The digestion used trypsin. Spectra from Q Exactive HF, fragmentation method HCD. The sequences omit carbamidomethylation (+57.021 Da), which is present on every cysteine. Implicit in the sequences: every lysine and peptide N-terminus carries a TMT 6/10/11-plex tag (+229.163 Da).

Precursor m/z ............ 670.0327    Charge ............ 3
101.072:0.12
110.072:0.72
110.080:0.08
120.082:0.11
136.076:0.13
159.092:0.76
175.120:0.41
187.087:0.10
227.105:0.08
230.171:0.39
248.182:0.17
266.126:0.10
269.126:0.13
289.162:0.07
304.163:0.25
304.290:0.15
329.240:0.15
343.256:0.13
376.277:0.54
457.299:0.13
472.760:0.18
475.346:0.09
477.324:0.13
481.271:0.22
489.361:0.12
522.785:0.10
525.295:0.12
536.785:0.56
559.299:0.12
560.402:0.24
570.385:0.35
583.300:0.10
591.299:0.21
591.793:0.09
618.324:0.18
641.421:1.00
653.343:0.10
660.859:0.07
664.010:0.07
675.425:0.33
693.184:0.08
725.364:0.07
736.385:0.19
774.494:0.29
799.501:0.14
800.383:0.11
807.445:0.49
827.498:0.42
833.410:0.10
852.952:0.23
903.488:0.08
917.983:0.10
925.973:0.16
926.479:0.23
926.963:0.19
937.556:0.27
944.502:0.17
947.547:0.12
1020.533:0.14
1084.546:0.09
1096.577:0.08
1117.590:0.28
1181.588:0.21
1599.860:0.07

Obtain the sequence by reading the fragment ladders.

The precursor ion at m/z 670.0327 carries charge 3+, so its neutral mass is 2007.076 Da.

y ladder as read from the C-terminus, with water plus a proton (19.018) as the base:
y1 175.120: +156.102 = R
y2 289.162: +114.042 = N
y4 525.295: +236.133 = a mass that would fit H + V
y5 653.343: +128.048 = Q
y6 800.383: +147.040 = M(+15.99)
y(n) 1084.546: +284.163 = a mass that would fit Q + R
y(n) 1181.588: +97.042 = P
Final y -> MH+: 826.50 = an open gap

From the N-terminus, the b series, with one proton (1.007) as its origin:
b1 329.240: +328.233 = V with the terminal +229.16
b2 457.299: +128.059 = Q
b3 570.385: +113.086 = L/I
b4 641.421: +71.036 = A
b5 827.498: +186.077 = W

What the steps support is VQLAWP(284.163 Da)M(ox)Q(236.133 Da)NR; they leave the rest open. L stands for leucine or isoleucine, which have the same mass.

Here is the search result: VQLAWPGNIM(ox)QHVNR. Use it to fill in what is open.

284.163 Da is GNI, whose residues add up to 284.148.
236.133 Da is HV, whose residues add up to 236.127.
Whole peptide: calculated 2007.068 Da, measured 2007.076.

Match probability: 99%
Peak identities: imm(Q) (101.072); imm(H) (110.072); imm(W) (159.092); y1 (175.120); whole tag (230.171); int(PGN) (269.126); y2 (289.162); b1 (329.240); b2 (457.299); y4 (525.295); y10-CH4SO 2+ (559.299); b3 (570.385); y10 2+ (591.299); b4 (641.421); y5 (653.343); y6-CH4SO (736.385); a5 (799.501); y6 (800.383); b5 (827.498); y9-CH4SO (1020.533); y9 (1084.546); y10-CH4SO (1117.590); y10 (1181.588)